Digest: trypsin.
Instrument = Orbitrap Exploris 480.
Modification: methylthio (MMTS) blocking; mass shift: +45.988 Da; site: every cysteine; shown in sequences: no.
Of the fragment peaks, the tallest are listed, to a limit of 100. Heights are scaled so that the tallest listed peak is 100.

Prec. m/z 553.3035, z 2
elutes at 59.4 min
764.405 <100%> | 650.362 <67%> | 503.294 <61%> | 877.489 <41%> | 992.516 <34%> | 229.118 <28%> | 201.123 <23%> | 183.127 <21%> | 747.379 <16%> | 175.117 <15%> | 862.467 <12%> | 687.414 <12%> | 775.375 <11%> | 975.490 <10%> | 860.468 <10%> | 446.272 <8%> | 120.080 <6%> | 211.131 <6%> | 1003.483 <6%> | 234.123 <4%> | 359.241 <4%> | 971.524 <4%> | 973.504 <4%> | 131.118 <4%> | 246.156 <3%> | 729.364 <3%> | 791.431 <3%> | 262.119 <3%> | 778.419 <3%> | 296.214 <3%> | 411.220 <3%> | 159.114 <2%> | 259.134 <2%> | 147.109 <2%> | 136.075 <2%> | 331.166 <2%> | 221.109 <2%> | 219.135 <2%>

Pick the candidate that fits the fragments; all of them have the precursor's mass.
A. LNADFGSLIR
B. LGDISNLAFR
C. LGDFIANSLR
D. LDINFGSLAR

(D)
How many b and y ions match? 2 for A, 2 for B, 2 for C and 10 for D.

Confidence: high
Annotated peaks: 175.117: y1 | 246.156: y2 | 359.241: y3 | 446.272: y4 | 503.294: y5 | 650.362: y6 | 764.405: y7 | 877.489: y8 | 992.516: y9 | 229.118: b2 | 975.490: y9-NH3 | 201.123: a2 | 234.123: internal NF-CO | 262.119: internal NF | 120.080: imm F